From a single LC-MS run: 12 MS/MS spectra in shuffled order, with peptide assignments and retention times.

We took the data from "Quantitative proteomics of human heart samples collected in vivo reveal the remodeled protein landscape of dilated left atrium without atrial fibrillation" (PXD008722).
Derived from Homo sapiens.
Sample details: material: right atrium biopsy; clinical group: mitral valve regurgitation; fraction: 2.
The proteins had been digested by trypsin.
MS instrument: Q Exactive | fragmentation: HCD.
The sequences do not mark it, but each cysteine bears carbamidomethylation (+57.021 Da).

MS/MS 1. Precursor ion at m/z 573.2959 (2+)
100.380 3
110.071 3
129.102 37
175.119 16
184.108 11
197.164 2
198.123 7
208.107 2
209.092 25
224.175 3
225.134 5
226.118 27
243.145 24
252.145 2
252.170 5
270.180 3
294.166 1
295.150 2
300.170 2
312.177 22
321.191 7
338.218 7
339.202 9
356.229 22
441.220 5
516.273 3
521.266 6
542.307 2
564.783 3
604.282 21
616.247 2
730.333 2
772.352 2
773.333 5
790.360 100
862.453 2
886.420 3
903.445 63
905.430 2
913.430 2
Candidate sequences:
#1 NKIWYEHR - 99%
Fragment annotation:
- 790.360: y5
- 903.445: y6
- 226.118: b2-NH3
- 243.145: b2
- 312.177: y2
- 356.229: b3
- 604.282: y4
- 175.119: y1
- 339.202: b3-NH3
- 338.218: b3-H2O
- 225.134: b2-H2O
- 773.333: y5-NH3
- 441.220: y3
- 564.783: parent-NH3++
- 110.071: imm H
- 516.273: y7++
- 886.420: y6-NH3
- 295.150: y2-NH3
- 542.307: b4
- 772.352: y5-H2O
- 300.170: IW internal
- 616.247: WYEH internal
- 294.166: y2-H2O
Eluted at 13.4 min

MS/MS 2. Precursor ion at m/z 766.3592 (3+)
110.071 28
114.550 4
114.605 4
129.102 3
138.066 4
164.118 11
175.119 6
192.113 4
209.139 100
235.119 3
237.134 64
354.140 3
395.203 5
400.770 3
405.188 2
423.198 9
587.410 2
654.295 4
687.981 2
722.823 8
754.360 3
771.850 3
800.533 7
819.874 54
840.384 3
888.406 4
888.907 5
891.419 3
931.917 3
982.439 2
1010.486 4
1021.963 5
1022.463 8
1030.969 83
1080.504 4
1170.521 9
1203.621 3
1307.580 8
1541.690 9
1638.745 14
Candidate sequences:
#1 HVPTSHPPHHCAVCMQFVR - 99%
Fragment annotation:
- 209.139: a2
- 1030.969: y17++
- 237.134: b2
- 819.874: y13++
- 110.071: imm H
- 1638.745: y13
- 423.198: PTSH internal
- 1170.521: y9
- 1541.690: y12
- 722.823: y11++
- 1022.463: y17-NH3++
- 1307.580: y10
- 175.119: y1
- 1021.963: y17-H2O++
- 888.907: y14++ isotope
- 1010.486: y8
- 1080.504: y18++
- 654.295: y10++
- 888.406: y14++
- 235.119: HP internal
- 840.384: y6
- 931.917: y15++
- 982.439: y16++
Eluted at 21.5 min

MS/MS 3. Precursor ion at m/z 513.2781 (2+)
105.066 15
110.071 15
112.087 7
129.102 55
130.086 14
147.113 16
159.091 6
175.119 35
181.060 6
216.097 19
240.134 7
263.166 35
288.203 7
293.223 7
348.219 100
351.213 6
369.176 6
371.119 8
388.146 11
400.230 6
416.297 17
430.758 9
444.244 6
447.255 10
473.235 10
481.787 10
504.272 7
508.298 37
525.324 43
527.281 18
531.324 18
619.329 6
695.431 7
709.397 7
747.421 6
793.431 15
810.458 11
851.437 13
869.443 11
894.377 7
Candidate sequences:
#1 SQDGLPPRR - 99%
Fragment annotation:
- 348.219: y6++
- 525.324: y4
- 508.298: y4-NH3
- 263.166: y4++
- 175.119: y1
- 216.097: b2
- 793.431: y7-NH3
- 851.437: b8
- 810.458: y7
- 388.146: b4
- 371.119: b4-NH3
- 504.272: parent-H2O++
- 695.431: y6
- 112.087: imm R-NH3
- 351.213: PPR internal
Eluted at 9.4 min

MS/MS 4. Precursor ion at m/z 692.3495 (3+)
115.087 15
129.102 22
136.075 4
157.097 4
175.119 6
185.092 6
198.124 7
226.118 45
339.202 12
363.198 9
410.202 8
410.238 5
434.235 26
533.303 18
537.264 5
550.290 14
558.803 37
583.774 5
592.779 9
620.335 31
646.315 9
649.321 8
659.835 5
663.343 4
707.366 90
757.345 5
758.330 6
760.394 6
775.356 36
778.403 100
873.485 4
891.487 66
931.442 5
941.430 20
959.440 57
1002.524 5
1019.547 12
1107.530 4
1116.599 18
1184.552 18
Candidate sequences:
#1 KTSNSQEPSPQLASSVASTR - 99%
Fragment annotation:
- 778.403: y8
- 707.366: y7
- 891.487: y9
- 959.440: b9
- 226.118: PQ internal
- 558.803: y11++
- 775.356: b7
- 620.335: y6
- 434.235: y4
- 941.430: b9-H2O
- 1184.552: b11
- 1116.599: y11
- 533.303: y5
- 550.290: y11-NH3++
- 339.202: PQL internal
- 1019.547: y10
- 646.315: b6
- 592.779: b11++
- 363.198: y3
- 649.321: b12++
- 410.202: PSPQ internal
- 198.124: PQ-CO internal
- 185.092: PS internal
- 175.119: y1
- 760.394: y8-H2O
- 758.330: b7-NH3
- 1002.524: y10-NH3
- 583.774: b11-H2O++
- 931.442: a9
- 757.345: b7-H2O
- 410.238: PQLA internal
- 157.097: PS-CO internal
- 873.485: y9-H2O
Eluted at 24.8 min

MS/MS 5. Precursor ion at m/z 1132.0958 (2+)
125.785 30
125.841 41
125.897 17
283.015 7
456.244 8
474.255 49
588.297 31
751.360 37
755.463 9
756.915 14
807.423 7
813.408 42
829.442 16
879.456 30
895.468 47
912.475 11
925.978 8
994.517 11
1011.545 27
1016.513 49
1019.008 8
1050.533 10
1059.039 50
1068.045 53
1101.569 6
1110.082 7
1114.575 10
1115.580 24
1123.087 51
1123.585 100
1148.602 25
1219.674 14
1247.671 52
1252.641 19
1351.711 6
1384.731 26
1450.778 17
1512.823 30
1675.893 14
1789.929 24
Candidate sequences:
#1 LLGEREDVVHVHKYNPTEK - 99%
Fragment annotation:
- 1123.585: parent-NH3++
- 1247.671: b11
- 1123.087: parent-H2O++
- 1059.039: b18++
- 474.255: y4
- 1016.513: y8
- 895.468: b15++
- 813.408: b7
- 751.360: y6
- 588.297: y5
- 1512.823: b13
- 879.456: y7
- 1011.545: b9
- 1384.731: b12
- 1148.602: b10
- 1789.929: b15
- 1115.580: y9
- 1252.641: y10
- 1450.778: y12
- 829.442: b14-H2O++
- 1675.893: b14
- 1219.674: a11
- 756.915: b13++
- 912.475: b8
- 994.517: b17++
- 1050.533: b18-NH3++
- 925.978: y15++
- 456.244: y4-H2O
- 1019.008: y17++
- 1351.711: y11
Eluted at 24.3 min

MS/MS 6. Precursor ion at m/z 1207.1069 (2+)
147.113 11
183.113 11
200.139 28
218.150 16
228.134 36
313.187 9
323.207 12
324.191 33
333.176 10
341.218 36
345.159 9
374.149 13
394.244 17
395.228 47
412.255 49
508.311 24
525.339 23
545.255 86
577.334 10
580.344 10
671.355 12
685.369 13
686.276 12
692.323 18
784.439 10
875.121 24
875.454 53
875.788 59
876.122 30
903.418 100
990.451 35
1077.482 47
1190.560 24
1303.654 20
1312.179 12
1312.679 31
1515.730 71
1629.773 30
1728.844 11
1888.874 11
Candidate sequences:
#1 QVLALCVNPDLLSSPNFPDDAK - 99%
Fragment annotation:
- 903.418: y8
- 545.255: y5
- 1515.730: y14
- 412.255: b4
- 395.228: b4-NH3
- 1077.482: y10
- 228.134: b2
- 341.218: b3
- 990.451: y9
- 324.191: b3-NH3
- 1629.773: y15
- 200.139: a2
- 508.311: b5-NH3
- 1190.560: y11
- 525.339: b5
- 1303.654: y12
- 692.323: y6
- 394.244: b4-H2O
- 218.150: y2
- 685.369: b6
- 374.149: CVN internal
- 323.207: b3-H2O
- 686.276: PNFPDD internal
- 1728.844: y16
- 1888.874: y17
- 147.113: y1
- 784.439: b7
- 333.176: y3
- 345.159: ALC internal
Eluted at 55.4 min

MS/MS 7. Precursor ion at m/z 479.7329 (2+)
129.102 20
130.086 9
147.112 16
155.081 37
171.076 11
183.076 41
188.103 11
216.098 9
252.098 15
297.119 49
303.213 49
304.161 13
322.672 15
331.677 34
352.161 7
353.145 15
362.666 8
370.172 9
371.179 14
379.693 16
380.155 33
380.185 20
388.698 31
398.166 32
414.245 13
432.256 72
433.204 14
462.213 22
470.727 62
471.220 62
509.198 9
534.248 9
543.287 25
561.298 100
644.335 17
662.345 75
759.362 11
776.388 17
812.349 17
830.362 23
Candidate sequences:
#1 [-17.0265]-QANTEERK - 99%
Fragment annotation:
- 561.298: y4
- 662.345: y5
- 432.256: y3
- 470.727: parent-H2O++
- 471.220: parent-NH3++
- 303.213: y2
- 297.119: b3
- 183.076: b2
- 155.081: a2
- 331.677: y5++
- 380.155: b4-H2O
- 398.166: b4
- 388.698: y6++
- 543.287: y4-H2O
- 380.185: y6-NH3++
- 129.102: y1-H2O
- 812.349: b7
- 644.335: y5-H2O
- 776.388: y6
- 379.693: y6-H2O++
- 147.112: y1
- 322.672: y5-H2O++
- 414.245: y3-H2O
- 188.103: NT-CO internal
- 759.362: y6-NH3
- 370.172: a4
- 130.086: y1-NH3
- 509.198: b5-H2O
- 216.098: NT internal
Eluted at 5.1 min

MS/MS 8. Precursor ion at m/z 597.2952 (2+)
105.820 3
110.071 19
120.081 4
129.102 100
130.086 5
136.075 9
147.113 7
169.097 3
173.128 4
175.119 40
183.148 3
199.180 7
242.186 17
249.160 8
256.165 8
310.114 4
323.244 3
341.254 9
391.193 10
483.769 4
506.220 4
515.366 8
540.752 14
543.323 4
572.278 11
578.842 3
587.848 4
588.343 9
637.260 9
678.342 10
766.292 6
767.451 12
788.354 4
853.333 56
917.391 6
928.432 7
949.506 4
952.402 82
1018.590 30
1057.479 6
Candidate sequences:
#1 LKVSEMDSER - 99%
Fragment annotation:
- 952.402: y8
- 853.333: y7
- 175.119: y1
- 242.186: b2
- 540.752: y9++
- 391.193: y3
- 341.254: b3
- 637.260: y5
- 506.220: y4
- 323.244: b3-H2O
Eluted at 17.5 min

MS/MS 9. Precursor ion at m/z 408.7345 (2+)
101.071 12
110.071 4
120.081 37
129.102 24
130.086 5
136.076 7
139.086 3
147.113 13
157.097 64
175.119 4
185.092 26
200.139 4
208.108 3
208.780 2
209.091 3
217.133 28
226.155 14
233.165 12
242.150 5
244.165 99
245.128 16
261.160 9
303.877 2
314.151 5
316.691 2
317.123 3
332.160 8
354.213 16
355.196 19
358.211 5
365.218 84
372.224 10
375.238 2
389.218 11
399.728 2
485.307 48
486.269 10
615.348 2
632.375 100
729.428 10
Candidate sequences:
#1 SPFLQPK - 99%
Fragment annotation:
- 632.375: y5
- 244.165: y2
- 365.218: y6++
- 157.097: a2
- 485.307: y4
- 120.081: imm F
- 217.133: PF-CO internal
- 185.092: b2
- 129.102: y1-H2O
- 355.196: y3-NH3
- 245.128: PF internal
- 354.213: y3-H2O
- 226.155: y2-H2O
- 147.113: y1
- 101.071: imm Q
- 233.165: FL-CO internal
- 389.218: FLQ internal
- 486.269: PFLQ internal
- 729.428: y6
- 372.224: y3
- 261.160: FL internal
- 332.160: b3
- 314.151: b3-H2O
- 130.086: y1-NH3
- 242.150: LQ internal
- 358.211: PFL internal
- 316.691: y5++
- 615.348: y5-NH3
- 399.728: parent-H2O++
Eluted at 22.8 min

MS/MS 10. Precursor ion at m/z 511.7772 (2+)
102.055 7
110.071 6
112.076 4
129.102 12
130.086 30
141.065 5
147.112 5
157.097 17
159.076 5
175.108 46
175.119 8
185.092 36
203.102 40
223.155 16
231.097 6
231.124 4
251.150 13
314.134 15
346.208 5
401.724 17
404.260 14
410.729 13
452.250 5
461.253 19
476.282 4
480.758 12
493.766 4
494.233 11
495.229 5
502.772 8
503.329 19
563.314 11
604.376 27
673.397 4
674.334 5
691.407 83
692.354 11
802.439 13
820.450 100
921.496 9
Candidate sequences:
#1 TTESTVTRK - 99%
Fragment annotation:
- 820.450: y7
- 691.407: y6
- 175.108: a2
- 203.102: b2
- 185.092: b2-H2O
- 130.086: y1-NH3
- 604.376: y5
- 503.329: y4
- 461.253: y8++
- 401.724: y7-H2O++
- 314.134: b3-H2O
- 404.260: y3
- 410.729: y7++
- 802.439: y7-H2O
- 129.102: y1-H2O
- 921.496: y8
- 502.772: parent-H2O++
- 102.055: imm E
- 231.097: TE internal
- 346.208: y6++
- 452.250: y8-H2O++
- 147.112: y1
- 673.397: y6-H2O
Eluted at 3.0 min

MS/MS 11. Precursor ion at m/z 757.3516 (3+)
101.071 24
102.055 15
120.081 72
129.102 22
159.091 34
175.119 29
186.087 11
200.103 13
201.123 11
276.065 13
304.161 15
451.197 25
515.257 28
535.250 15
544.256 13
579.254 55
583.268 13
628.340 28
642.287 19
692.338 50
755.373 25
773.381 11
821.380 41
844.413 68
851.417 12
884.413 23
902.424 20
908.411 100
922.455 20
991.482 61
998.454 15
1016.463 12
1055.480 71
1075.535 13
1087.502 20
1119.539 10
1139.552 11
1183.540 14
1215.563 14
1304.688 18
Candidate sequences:
#1 ETWKDLENAQFSEIQM[+15.9949]ER - 99%
Fragment annotation:
- 908.411: y7
- 120.081: imm F
- 1055.480: y8
- 844.413: y7-CH4SO
- 991.482: y8-CH4SO
- 579.254: y4
- 692.338: y5
- 821.380: y6
- 159.091: imm W
- 175.119: y1
- 628.340: y5-CH4SO
- 515.257: y4-CH4SO
- 755.373: b6-H2O
- 451.197: y3
- 101.071: imm Q
- 884.413: b7-H2O
- 902.424: b7
- 1087.502: b9
- 642.287: b5-H2O
- 102.055: a1
- 998.454: b8-H2O
- 304.161: y2
- 535.250: b9-H2O++
- 1215.563: b10
- 1183.540: y9
- 583.268: y9-H2O++
- 544.256: b9++
- 200.103: AQ internal
- 1016.463: b8
- 186.087: NA internal
- 773.381: b6
- 1119.539: y9-CH4SO
Eluted at 49.2 min

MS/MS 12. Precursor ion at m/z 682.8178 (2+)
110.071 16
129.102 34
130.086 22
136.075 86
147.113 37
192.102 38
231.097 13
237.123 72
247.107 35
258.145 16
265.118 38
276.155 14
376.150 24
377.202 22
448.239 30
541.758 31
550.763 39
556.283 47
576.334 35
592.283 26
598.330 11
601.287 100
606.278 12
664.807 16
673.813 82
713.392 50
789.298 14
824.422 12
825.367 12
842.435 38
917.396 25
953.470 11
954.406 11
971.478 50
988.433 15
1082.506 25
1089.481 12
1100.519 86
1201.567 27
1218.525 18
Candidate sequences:
#1 YTEEEHKATEK - 99%
Fragment annotation:
- 601.287: y10++
- 1100.519: y9
- 136.075: imm Y
- 673.813: parent-H2O++
- 237.123: a2
- 971.478: y8
- 713.392: y6
- 550.763: y9++
- 265.118: b2
- 842.435: y7
- 147.113: y1
- 247.107: b2-H2O
- 576.334: y5
- 129.102: y1-H2O
- 541.758: y9-H2O++
- 448.239: y4
- 1201.567: y10
- 592.283: y10-H2O++
- 1082.506: y9-H2O
- 917.396: b7
- 376.150: b3-H2O
- 130.086: y1-NH3
- 377.202: y3
- 1218.525: b10
- 258.145: y2-H2O
- 110.071: imm H
- 988.433: b8
- 789.298: b6
- 276.155: y2
- 231.097: TE internal
- 1089.481: b9
- 824.422: y7-H2O
- 953.470: y8-H2O
Eluted at 5.9 min